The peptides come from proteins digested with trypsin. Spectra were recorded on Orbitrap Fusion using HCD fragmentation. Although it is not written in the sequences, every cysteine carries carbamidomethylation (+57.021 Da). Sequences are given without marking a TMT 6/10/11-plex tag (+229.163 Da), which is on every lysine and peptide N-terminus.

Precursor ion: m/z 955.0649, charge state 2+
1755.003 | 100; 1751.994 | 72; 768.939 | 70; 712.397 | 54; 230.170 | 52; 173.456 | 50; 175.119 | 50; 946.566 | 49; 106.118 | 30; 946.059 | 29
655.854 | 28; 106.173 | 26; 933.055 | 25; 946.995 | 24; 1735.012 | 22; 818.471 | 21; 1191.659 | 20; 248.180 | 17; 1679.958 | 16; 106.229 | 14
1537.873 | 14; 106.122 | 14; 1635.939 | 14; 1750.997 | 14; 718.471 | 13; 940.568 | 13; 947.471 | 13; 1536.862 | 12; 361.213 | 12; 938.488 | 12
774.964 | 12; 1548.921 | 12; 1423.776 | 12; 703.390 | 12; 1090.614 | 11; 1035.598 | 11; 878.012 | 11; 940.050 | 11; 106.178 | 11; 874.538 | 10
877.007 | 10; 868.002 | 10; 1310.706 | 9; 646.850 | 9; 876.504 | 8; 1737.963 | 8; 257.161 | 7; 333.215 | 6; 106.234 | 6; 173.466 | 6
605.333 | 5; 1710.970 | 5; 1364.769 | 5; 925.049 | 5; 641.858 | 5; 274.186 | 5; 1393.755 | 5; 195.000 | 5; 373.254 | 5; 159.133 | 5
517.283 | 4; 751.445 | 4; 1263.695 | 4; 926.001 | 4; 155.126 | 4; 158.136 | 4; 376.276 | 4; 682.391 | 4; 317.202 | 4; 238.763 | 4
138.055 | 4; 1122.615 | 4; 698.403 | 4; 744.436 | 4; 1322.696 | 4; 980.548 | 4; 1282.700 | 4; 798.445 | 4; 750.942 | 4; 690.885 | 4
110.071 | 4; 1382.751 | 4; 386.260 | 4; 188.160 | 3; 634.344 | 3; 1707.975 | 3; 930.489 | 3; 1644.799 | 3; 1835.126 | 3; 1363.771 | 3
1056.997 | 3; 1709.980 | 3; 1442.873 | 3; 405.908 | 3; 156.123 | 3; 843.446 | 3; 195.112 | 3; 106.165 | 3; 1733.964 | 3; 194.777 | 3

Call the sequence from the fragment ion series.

The precursor ion at m/z 955.0649 carries charge 2+, so its neutral mass is 1908.115 Da.

y ions: C-terminus first, starting mass water plus a proton (19.018):
y1 175.119: +156.101 = R
y2 274.186: +99.067 = V
y3 373.254: +99.068 = V
y? 874.538: +501.284 = a gap of unknown composition
y? 1090.614: +216.076 = a gap that may be D + T, or E + S (this step gives no order)
y? 1191.659: +101.045 = T
y? 1548.921: +357.262 = K(+229.16)
Mass difference, last y ion to MH+: 360.20 = M with the terminal +229.16

Start at 1.007 (a proton) and follow the b series from the N-terminus:
b1 361.213: +360.206 = M with the terminal +229.16
b2 718.471: +357.258 = K(+229.16)
b? 1035.598: +317.127 = a gap that may be M + W (this step gives no order)
b? 1122.615: +87.017 = S
b? 1310.706: +188.091 = a gap that may be S + T (this step gives no order)
b? 1423.776: +113.070 = L/I
b? 1536.862: +113.086 = L/I
b? 1635.939: +99.077 = V
b? 1735.012: +99.073 = V
Subtracting water and the last b ion from MH+: 156.10 = R

These singly charged ions give only part of the sequence: MKT<216.076>S<188.091>LLVVR. L stands for leucine or isoleucine, which have the same mass.

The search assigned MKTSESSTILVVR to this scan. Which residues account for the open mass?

216.076: SE, 216.075 by calculation
188.091: ST, 188.080 by calculation
Whole peptide: calculated 1908.112 Da, measured 1908.115.

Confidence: 0.99
Annotation:
| m/z | ion |
|---|---|
| 175.119 | y1 |
| 274.186 | y2 |
| 373.254 | y3 |
| 874.538 | y8 |
| 1090.614 | y10 |
| 1191.659 | y11 |
| 1548.921 | y12 |
| 774.964 | y12++ |
| 361.213 | b1 |
| 718.471 | b2 |
| 1035.598 | b5 |
| 1122.615 | b6 |
| 605.333 | b7++ |
| 1310.706 | b8 |
| 655.854 | b8++ |
| 1423.776 | b9 |
| 712.397 | b9++ |
| 1536.862 | b10 |
| 768.939 | b10++ |
| 1635.939 | b11 |
| 818.471 | b11++ |
| 1735.012 | b12 |
| 868.002 | b12++ |
| 257.161 | y2-NH3 |
| 646.850 | b8-H2O++ |
| 703.390 | b9-H2O++ |
| 333.215 | a1 |
| 1282.700 | a8 |
| 946.059 | parent-H2O++ |
| 946.566 | parent-NH3++ |
| 230.170 | cleaved tag |
| 1537.873 | b10 isotope |